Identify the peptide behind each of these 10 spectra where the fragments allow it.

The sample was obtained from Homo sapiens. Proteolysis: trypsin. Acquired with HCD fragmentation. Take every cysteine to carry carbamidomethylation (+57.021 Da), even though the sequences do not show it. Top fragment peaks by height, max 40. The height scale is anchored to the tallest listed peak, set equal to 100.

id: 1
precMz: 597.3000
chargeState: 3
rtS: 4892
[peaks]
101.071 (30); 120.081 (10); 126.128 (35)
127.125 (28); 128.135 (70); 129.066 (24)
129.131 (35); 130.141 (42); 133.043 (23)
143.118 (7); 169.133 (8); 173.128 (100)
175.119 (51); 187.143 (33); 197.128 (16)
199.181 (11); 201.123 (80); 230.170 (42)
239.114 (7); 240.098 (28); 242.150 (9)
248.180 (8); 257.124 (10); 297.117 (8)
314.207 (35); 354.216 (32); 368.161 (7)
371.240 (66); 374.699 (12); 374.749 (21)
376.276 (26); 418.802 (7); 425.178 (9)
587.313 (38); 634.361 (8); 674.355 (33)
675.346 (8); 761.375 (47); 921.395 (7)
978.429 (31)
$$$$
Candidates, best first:
1. SLIIQQQGCSSSEPVR via the M+1 peak: 70%
2. SLIIQQ[Deamidated]QGCSSSEPVR: 5%
3. SLIIQQQ[Deamidated]GCSSSEPVR: 5%
4. SLIIQ[Deamidated]QQGCSSSEPVR: 5%
From protein: Mucin-5AC (MUC5AC, P98088)
Fragment annotation (best match):
173.128  a2
201.123  b2
371.240  y3
175.119  y1
761.375  y7
587.313  y5
314.207  b3
354.216  y3-17
978.429  y9
101.071  imm(Q)
133.043  imm(C(cam))
197.128  internal PV
257.124  internal QQ
242.150  internal IQ
169.133  internal PV-28

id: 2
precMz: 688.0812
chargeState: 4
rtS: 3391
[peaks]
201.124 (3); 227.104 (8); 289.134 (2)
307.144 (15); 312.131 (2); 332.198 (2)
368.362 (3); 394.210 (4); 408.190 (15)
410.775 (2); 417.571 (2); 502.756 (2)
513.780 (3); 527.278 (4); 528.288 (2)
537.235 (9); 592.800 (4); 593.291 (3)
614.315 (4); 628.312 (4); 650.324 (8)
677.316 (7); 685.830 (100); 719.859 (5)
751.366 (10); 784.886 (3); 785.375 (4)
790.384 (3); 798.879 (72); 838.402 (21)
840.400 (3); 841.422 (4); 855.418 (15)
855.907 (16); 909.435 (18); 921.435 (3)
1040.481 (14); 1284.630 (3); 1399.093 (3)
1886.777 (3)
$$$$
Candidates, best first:
1. KRRPGEAEEMADPELMASTLETCK: 99%
Mass error: +2.8 ppm | From protein: Nucleolar pre-ribosomal-associated protein 1 (URB1, O60287)
Fragment annotation:
685.830  b12^2
798.879  b14^2
838.402  y7
909.435  y8
307.144  y2
855.418  b15^2
408.190  y3
1040.481  y9
751.366  y6
537.235  y4
650.324  y5
227.104  internal PE
677.316  b12-17^2
527.278  b9^2
628.312  b11^2
592.800  b10^2
289.134  y2-18

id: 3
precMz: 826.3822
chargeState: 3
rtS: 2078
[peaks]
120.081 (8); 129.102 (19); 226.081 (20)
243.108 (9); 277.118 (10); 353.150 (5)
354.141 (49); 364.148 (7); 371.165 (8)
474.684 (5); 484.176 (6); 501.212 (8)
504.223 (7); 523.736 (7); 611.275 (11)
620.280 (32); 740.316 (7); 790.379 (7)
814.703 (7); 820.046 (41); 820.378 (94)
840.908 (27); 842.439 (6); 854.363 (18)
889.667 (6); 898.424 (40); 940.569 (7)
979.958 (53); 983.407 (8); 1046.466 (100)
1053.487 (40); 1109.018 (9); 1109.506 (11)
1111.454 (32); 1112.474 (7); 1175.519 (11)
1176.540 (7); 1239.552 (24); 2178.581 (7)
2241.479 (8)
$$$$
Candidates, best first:
1. QNQFYDTQVIKQENESGYER via the M+1 peak: 90%
From protein: Heterogeneous nuclear ribonucleoprotein U-like protein 1 (HNRNPUL1, Q9BUJ2)
Fragment annotation:
820.378  prec-17^3
979.958  y16^2
354.141  b3-17
820.046  prec-18^3
1053.487  y17^2
898.424  y15^2
1111.454  y9
620.280  y10^2
840.908  y14^2
1239.552  y10
226.081  b2-17
854.363  y7
611.275  y5
243.108  b2
1109.018  y18-17^2
501.212  b4-17
371.165  b3
983.407  y8
120.081  imm(F)
790.379  y13^2
740.316  y6
353.150  b3-18

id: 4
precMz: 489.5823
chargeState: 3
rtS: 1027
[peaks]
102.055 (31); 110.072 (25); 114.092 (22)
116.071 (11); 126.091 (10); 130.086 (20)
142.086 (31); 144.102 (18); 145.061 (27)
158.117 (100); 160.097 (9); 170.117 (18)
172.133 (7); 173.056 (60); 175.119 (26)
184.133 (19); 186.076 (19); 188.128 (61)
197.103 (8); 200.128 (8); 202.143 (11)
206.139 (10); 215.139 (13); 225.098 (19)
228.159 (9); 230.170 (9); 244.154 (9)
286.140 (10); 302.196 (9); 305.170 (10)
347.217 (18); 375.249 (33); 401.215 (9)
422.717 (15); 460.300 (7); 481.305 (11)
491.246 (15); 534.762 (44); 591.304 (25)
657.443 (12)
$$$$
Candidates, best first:
1. [Carbamyl]-ELLSHSAERPER: 99%
Mass error: -1.6 ppm | From protein: Guanine nucleotide exchange factor VAV2 (VAV2, P52735)
Fragment annotation:
173.056  b1
534.762  y9^2
102.055  imm(E)
145.061  a1
175.119  y1
591.304  y10^2
110.072  imm(H)
422.717  y7^2
491.246  y8^2
286.140  b2
401.215  y3

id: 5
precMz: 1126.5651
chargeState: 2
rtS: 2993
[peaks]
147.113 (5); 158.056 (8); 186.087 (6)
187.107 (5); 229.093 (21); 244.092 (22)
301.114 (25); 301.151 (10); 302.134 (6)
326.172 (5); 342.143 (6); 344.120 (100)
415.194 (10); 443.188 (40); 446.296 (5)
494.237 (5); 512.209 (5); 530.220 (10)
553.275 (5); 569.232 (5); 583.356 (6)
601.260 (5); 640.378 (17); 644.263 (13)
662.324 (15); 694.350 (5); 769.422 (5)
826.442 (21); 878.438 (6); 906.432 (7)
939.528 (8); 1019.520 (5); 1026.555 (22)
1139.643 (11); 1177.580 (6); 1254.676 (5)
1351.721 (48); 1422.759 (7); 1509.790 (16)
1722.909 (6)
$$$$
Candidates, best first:
1. [Carbamyl]-GGADVSGGVSAPDISLGEGHLSVK: 99%
Mass error: +3.4 ppm | From protein: Neuroblast differentiation-associated protein AHNAK (AHNAK, Q09666)
Fragment annotation:
344.120  b4
1351.721  y13
443.188  b5
1026.555  y10
244.092  internal GAD
826.442  y8
229.093  b3
640.378  y6
1509.790  y15
644.263  b8
1139.643  y11
530.220  b6
301.151  internal VSGG
415.194  a5
939.528  y9
158.056  b2
1422.759  y14
1722.909  y18
302.134  internal DVS
583.356  y5
446.296  y4
769.422  y7
569.232  b7-18
147.113  y1
512.209  b6-18
326.172  internal PDI
1254.676  y12
187.107  internal VS

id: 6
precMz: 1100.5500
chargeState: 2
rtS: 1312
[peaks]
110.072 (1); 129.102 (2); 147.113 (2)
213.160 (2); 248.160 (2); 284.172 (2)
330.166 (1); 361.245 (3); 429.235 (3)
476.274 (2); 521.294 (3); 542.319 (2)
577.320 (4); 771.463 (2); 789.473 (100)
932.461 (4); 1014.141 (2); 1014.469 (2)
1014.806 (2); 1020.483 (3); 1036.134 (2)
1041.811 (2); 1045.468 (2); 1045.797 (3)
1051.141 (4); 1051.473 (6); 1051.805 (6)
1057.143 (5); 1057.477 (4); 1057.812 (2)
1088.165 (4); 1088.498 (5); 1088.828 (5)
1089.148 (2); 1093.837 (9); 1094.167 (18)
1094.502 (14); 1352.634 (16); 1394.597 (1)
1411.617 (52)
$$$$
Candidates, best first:
1. [Acetyl]-YQFDPPGPPTRLEPSDITK: 60%
Fragment annotation:
361.245  y3
476.274  y4
248.160  y2
129.102  y1-18
147.113  y1

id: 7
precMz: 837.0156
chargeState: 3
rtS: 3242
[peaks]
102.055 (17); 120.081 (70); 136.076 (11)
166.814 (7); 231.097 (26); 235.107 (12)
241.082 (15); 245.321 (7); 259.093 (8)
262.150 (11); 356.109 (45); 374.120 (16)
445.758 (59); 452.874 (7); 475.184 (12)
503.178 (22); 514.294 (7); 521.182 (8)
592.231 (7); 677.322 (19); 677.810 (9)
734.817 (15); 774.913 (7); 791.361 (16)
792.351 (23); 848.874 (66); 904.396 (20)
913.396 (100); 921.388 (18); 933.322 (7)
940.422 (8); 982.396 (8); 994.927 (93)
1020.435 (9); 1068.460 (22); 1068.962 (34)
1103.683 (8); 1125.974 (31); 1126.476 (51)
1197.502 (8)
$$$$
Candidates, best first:
1. EEDFYEDLDRFEEN[Deamidated]GTQESR: 99%
Mass error: +1.9 ppm | From protein: Guanylate cyclase soluble subunit beta-1 (GUCY1B1, Q02153)
Fragment annotation:
913.396  y15^2
994.927  y16^2
120.081  imm(F)
848.874  y14^2
1126.476  y18^2 M+1
356.109  b3-18
1068.962  y17^2 M+1
1125.974  y18^2
231.097  a2
792.351  y7
503.178  b4-18
1068.460  y17^2
904.396  y15-18^2
677.322  y6
921.388  y8
102.055  a1
374.120  b3
791.361  y13^2
241.082  b2-18
734.817  y12^2
136.076  imm(Y)
262.150  y2
259.093  b2
1197.502  y10

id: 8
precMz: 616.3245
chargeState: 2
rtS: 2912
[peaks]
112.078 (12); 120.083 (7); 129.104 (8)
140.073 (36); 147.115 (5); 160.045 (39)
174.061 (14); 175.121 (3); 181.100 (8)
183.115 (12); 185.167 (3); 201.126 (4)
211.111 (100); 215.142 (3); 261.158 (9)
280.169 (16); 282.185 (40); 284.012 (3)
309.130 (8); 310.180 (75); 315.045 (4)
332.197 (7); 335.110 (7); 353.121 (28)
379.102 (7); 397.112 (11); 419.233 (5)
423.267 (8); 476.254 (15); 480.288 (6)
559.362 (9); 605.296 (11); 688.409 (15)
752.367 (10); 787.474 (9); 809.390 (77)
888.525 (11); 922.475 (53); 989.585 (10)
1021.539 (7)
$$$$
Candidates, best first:
1. [Acetyl]-PAVLGFEGSANK: 99%
Mass error: +8.1 ppm | From protein: tRNA N6-adenosine threonylcarbamoyltransferase (OSGEP, Q9NPF4)
Fragment annotation:
211.111  b2
809.390  y8
310.180  b3
922.475  y9
282.185  a3
140.073  b1
476.254  y5
112.078  a1
183.115  a2
605.296  y6
752.367  y7
261.158  y2
423.267  b4
129.104  y1-18
120.083  imm(F)
332.197  y3
1021.539  y10
480.288  b5
419.233  y4
147.115  y1

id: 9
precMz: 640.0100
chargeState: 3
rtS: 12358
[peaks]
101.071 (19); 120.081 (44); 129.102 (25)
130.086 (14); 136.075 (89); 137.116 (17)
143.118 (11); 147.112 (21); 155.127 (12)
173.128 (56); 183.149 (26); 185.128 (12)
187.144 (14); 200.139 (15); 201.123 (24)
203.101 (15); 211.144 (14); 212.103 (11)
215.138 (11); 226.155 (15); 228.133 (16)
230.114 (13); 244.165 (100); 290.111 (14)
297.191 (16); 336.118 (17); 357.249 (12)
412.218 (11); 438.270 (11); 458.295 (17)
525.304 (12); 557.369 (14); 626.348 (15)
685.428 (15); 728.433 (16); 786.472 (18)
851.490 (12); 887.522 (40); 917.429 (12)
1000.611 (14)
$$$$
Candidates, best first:
1. GSYGDLGGPIITTQVTIPK via the M+1 peak: 90%
From protein: Heterogeneous nuclear ribonucleoprotein K (HNRNPK, P61978)
Fragment annotation:
244.165  y2
136.075  imm(Y)
173.128  internal VT-28
887.522  y8
183.149  internal PI-28
129.102  y1-18
201.123  internal VT
147.112  y1
101.071  imm(Q)
786.472  y7
458.295  y4
336.118  internal YGD
228.133  internal QV
203.101  internal TT
226.155  y2-18
685.428  y6
200.139  internal QV-28
211.144  internal PI
290.111  b3-18
187.144  internal IT-28
130.086  y1-17
557.369  y5
1000.611  y9
230.114  internal TQ
357.249  y3
917.429  b10
215.138  internal IT
212.103  internal GGP

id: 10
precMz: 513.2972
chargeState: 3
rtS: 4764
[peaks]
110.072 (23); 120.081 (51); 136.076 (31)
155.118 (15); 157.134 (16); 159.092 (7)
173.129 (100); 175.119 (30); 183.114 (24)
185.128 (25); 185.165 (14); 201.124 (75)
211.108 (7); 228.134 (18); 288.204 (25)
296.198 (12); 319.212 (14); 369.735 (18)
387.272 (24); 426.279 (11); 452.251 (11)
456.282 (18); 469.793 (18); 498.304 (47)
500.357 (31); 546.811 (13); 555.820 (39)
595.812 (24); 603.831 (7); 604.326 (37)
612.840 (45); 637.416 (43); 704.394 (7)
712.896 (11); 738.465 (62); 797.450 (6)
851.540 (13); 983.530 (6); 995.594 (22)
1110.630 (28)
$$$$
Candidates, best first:
1. LSLNN[Deamidated]GSITHLVIR: 99%
Mass error: +4.8 ppm | From protein: Serine/threonine-protein phosphatase PGAM5, mitochondrial (PGAM5, Q96HS1)
Fragment annotation:
173.129  a2
201.124  b2
738.465  y6
498.304  y9^2
612.840  y11^2
637.416  y5
555.820  y10^2
604.326  y11-17^2
500.357  y4
175.119  y1
1110.630  y10
288.204  y2
387.272  y3
183.114  b2-18
110.072  imm(H)
995.594  y9
369.735  y6^2
228.134  internal LN
469.793  y8^2
319.212  y5^2
851.540  y7
546.811  y10-18^2
296.198  b3-18
712.896  y13^2
426.279  y7^2
603.831  y11-18^2